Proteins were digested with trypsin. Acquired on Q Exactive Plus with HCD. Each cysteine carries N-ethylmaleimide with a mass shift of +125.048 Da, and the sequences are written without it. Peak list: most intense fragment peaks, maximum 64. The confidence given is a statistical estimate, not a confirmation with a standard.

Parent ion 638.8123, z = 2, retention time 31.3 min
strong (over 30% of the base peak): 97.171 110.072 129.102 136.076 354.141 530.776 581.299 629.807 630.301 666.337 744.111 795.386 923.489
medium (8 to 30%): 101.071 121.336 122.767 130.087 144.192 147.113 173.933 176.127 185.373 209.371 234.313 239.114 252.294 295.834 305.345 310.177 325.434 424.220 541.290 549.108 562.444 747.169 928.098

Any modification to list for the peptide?
No.

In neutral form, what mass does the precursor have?
The expression (m/z − 1.00728) × 2 evaluates to 1275.610 Da.

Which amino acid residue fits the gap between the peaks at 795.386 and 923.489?
They sit 128.103 apart, and that matches lysine (K) (residue mass 128.095).

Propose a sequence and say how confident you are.
DTHKELENYK (0.99)

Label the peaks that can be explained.
147.113 → y1
310.177 → y2
424.220 → y3
666.337 → y5
795.386 → y6
923.489 → y7
530.776 → y8++
581.299 → y9++
354.141 → b3
129.102 → y1-H2O
130.087 → y1-NH3
629.807 → parent-H2O++
630.301 → parent-NH3++
239.114 → int(TH)
110.072 → H immonium
136.076 → Y immonium

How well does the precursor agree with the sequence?
A theoretical m/z of 638.8120 puts the error at +0.4 ppm.

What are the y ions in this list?
y1, y2, y3, y5, y6, y7, y8 and y9.